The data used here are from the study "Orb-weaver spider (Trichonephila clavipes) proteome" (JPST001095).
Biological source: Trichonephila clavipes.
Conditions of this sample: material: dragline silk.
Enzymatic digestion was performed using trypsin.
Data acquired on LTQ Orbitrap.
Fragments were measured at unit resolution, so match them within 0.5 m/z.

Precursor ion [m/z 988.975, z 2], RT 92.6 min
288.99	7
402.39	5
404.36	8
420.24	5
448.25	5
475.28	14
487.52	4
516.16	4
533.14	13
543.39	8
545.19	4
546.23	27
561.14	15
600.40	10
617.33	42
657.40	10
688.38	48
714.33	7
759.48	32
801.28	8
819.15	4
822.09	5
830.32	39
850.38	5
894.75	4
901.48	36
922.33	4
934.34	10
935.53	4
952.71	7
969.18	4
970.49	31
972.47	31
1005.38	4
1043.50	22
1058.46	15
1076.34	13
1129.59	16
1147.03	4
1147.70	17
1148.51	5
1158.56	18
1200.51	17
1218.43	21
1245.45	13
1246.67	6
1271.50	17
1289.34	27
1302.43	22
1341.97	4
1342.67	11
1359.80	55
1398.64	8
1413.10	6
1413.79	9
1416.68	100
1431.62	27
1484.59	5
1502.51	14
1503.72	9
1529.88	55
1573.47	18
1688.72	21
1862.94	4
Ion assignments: 288.99: y3, 404.36: y4, 420.24: a5, 448.25: b5, 475.28: y5, 533.14: a6, 543.39: b6-H2O, 546.23: y6, 561.14: b6, 600.40: b7-H2O, 617.33: y7, 657.40: b8-H2O, 688.38: y8, 714.33: b9-H2O, 759.48: y9, 801.28: b10-H2O, 819.15: b10, 830.32: y10, 901.48: y11, 934.34: b11, 935.53: b11 M+1, 972.47: y12, 1005.38: b12, 1043.50: y13, 1058.46: b13-H2O, 1076.34: b13, 1129.59: b14-H2O, 1147.70: b14, 1148.51: b14 M+1, 1158.56: y14, 1200.51: b15-H2O, 1218.43: b15, 1245.45: y15, 1271.50: b16-H2O, 1302.43: y16, 1342.67: b17-H2O or y17-NH3, 1359.80: y17, 1398.64: y18-H2O, 1413.79: b18-H2O, 1416.68: y18, 1431.62: b18, 1484.59: b19-H2O, 1502.51: b19, 1529.88: y19, 1688.72: b21
Rank 1: GLYGGLGGGSDAAAAAAAAADGGR
How sure: confident
Molecular formula: C81H129N27O31
Calculated mass: 1975.9348 Da
Share of listed intensity explained: 85%
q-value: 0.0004
Protein's organism: Trichonephila clavipes
Precursor neutral mass: 1975.935 Da
Residues the ladder does not order: G1-G5, G22-R24